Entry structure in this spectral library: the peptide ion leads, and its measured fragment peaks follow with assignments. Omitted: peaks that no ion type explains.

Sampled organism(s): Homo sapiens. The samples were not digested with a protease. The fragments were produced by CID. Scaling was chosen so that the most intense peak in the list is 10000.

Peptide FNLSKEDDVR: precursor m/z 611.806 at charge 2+
<peak mz="228.136" i="445"/> NL internal, <peak mz="262.117" i="1658"/> b2, <peak mz="274.188" i="10000"/> y2, <peak mz="389.214" i="753"/> y3,
<peak mz="481.253" i="859"/> y8^2+, <peak mz="538.276" i="771"/> y9^2+, <peak mz="602.796" i="1058"/> p-H2O^2+, <peak mz="603.291" i="1077"/> p-NH3^2+,
<peak mz="633.284" i="1030"/> y5, <peak mz="719.375" i="765"/> b6, <peak mz="761.379" i="1044"/> y6, <peak mz="834.404" i="506"/> b7,
<peak mz="848.425" i="1823"/> y7, <peak mz="931.408" i="549"/> b8-H2O, <peak mz="949.426" i="9272"/> b8, <peak mz="961.493" i="849"/> y8
Certainty: confident, 99%

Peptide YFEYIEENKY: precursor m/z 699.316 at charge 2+
<peak mz="283.144" i="8442"/> a2, <peak mz="311.138" i="4667"/> b2, <peak mz="424.214" i="2553"/> y3, <peak mz="440.181" i="3898"/> b3,
<peak mz="501.230" i="4439"/> EENK internal, <peak mz="535.246" i="1426"/> y4-H2O, <peak mz="553.262" i="4077"/> y4, <peak mz="600.273" i="2504"/> b9-NH3^2+,
<peak mz="603.244" i="4996"/> b4, <peak mz="608.780" i="3205"/> b9^2+, <peak mz="682.303" i="9200"/> y5, <peak mz="688.337" i="1772"/> a5,
<peak mz="690.806" i="4161"/> p-NH3^2+, <peak mz="716.332" i="6684"/> b5, <peak mz="795.385" i="4747"/> y6, <peak mz="845.372" i="5516"/> b6,
<peak mz="958.449" i="5530"/> y7, <peak mz="1087.495" i="10000"/> y8, <peak mz="1216.539" i="6825"/> b9
Certainty: confident, 99%